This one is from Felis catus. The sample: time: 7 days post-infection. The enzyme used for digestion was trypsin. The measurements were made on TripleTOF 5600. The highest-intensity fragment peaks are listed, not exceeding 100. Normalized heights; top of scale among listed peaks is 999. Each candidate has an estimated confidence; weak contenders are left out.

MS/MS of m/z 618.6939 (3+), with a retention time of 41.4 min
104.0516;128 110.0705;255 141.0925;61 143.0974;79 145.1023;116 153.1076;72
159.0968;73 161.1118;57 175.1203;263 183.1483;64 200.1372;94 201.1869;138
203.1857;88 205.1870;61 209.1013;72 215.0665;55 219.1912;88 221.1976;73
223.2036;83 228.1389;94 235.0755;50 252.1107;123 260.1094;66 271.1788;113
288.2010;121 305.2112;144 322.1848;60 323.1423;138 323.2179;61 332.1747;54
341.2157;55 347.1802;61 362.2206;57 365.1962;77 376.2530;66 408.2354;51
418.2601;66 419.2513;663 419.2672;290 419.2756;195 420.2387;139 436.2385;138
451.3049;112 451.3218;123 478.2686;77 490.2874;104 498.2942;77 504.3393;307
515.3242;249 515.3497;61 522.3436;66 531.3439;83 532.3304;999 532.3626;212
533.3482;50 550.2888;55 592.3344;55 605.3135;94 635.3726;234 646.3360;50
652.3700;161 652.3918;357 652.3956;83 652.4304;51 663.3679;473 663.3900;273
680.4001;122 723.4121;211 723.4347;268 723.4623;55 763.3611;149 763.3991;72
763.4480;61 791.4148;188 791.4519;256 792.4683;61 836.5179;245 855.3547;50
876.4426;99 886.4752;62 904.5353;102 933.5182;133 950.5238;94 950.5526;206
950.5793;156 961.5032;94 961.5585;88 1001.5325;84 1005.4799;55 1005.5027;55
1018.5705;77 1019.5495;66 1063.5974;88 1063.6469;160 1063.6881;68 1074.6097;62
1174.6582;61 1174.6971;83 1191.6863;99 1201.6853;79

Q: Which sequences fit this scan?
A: (itraq8)-NLMQLNLAHNILR (99%)

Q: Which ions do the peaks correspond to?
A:
104.0516: immonium M
110.0705: immonium H
175.1203: y1
252.1107: internal HN
260.1094: internal MQ
271.1788: y2-NH3
288.2010: y2
362.2206: y6²⁺
365.1962: internal HNI
419.2513: b1
498.2942: y4-NH3
504.3393: a2
515.3242: y4
532.3304: b2
635.3726: a3
652.3918: y5
663.3900: b3
723.4347: y6
763.4480: a4
791.4519: b4
836.5179: y7
904.5353: b5
933.5182: y8-NH3
950.5526: y8
1001.5325: b6-NH3
1018.5705: b6
1063.6469: y9
1174.6582: y10-NH3
1191.6863: y10

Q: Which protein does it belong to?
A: LRRNT domain-containing protein (PRELP, A0ABI7XYS0), residues 219 to 231.

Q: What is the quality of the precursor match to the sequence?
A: From the calculated m/z, 618.6944, an error of -0.7 ppm follows.

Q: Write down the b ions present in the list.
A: b1, b2, b3, b4, b5 and b6.

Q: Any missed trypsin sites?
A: Zero.